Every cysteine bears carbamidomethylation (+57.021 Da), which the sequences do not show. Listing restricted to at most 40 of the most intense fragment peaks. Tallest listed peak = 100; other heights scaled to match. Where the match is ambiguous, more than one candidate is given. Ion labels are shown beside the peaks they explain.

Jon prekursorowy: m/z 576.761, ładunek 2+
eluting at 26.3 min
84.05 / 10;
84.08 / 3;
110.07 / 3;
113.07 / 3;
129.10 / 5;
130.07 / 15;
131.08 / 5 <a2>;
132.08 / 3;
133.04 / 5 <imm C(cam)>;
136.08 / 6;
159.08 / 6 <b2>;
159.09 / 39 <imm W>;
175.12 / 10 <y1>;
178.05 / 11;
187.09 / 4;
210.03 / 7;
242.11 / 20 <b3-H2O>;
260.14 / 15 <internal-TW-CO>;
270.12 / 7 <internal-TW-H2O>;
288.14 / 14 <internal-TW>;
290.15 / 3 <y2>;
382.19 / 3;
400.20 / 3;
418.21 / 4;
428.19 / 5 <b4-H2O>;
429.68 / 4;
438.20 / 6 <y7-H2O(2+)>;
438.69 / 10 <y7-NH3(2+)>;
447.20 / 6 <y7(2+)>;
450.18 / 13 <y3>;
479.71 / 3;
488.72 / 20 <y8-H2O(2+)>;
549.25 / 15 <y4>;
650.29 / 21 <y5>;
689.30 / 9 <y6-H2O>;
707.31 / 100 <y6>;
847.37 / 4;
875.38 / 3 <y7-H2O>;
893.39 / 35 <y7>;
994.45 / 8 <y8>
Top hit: ASTWGTVCDR
Reliability: 99%
Modified residues: only the fixed ones
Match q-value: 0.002
Protein match: Lysyl oxidase homolog 3 (LOXL3, P58215)
Taxon: Homo sapiens
Order not shown by the fragments: A1-S2

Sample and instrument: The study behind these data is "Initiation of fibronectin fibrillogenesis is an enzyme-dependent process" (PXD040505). The biological material was derived from Homo sapiens. Digested with trypsin. MS2 fragmentation method: HCD.